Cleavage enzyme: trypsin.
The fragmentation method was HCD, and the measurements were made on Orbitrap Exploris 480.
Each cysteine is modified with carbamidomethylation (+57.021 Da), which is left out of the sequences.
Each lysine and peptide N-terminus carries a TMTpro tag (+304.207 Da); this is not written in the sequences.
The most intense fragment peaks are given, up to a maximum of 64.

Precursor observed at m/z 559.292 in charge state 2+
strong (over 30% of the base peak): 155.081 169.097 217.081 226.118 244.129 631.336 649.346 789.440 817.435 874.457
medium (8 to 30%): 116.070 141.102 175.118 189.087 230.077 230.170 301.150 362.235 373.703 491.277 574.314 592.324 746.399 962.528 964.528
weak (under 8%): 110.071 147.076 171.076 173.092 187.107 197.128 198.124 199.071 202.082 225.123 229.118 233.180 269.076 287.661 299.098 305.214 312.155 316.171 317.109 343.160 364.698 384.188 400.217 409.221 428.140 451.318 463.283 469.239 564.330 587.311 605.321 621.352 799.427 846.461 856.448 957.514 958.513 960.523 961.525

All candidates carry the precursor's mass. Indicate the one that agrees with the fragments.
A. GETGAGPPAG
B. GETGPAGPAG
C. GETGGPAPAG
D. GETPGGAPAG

GETGPAGPAG, choice B. Matches (b and y ions) = 8 for A, 11 for B, 8 for C and 7 for D.

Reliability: firm, 99%
Assigned peaks:
141.102,internal PA-CO
147.076,y2
155.081,internal GP
169.097,internal PA
226.118,y3-H2O
244.129,y3
301.150,y4
305.214,tag ion
362.235,b1
463.283,a2
469.239,y6
491.277,b2
564.330,a3
574.314,b3-H2O
592.324,b3
621.352,a4
631.336,b4-H2O
649.346,b4
746.399,b5
789.440,a6
799.427,b6-H2O
817.435,b6
846.461,a7
856.448,b7-H2O
874.457,b7